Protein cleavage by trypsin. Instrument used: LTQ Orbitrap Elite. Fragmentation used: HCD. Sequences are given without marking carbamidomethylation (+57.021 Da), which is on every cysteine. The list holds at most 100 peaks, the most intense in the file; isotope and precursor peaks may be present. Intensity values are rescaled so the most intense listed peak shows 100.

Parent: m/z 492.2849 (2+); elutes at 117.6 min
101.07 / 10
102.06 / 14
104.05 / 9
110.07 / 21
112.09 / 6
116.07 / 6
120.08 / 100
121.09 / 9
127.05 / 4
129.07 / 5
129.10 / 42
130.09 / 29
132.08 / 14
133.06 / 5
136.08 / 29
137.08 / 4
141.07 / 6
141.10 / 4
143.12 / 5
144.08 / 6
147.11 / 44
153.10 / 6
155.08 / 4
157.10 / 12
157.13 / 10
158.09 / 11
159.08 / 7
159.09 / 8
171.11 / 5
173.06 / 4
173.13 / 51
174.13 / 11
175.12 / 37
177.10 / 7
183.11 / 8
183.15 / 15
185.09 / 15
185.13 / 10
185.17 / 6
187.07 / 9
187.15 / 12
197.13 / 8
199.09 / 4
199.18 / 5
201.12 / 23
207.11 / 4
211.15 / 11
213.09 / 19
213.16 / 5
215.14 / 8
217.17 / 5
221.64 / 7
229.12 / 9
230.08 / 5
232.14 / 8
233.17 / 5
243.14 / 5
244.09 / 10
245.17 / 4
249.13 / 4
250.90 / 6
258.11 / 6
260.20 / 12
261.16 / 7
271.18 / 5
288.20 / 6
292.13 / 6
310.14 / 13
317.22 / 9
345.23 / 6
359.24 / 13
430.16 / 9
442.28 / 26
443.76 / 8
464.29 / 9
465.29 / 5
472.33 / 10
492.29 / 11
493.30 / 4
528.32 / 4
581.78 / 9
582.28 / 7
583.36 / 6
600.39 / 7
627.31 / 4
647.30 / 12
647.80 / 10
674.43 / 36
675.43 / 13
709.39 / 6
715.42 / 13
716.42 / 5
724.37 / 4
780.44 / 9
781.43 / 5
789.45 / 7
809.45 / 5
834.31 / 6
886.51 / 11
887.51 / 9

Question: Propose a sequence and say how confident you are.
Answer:
1) PPDPLFGLK	confident

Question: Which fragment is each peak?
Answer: immonium F = 120.08 | immonium F isotope = 121.09 | y1-H2O = 129.10 | y1-NH3 = 130.09 | y1 = 147.11 | b2-H2O = 177.10 | y2 = 260.20 | b3-H2O = 292.13 | b3 = 310.14 | y3 = 317.22 | y8^2 = 443.76 | y4 = 464.29 | y4 isotope = 465.29 | internal PLFGL = 528.32 | internal PDPLFG = 627.31 | y6 = 674.43 | y6 isotope = 675.43 | b7 = 724.37 | y7 = 789.45 | y8 = 886.51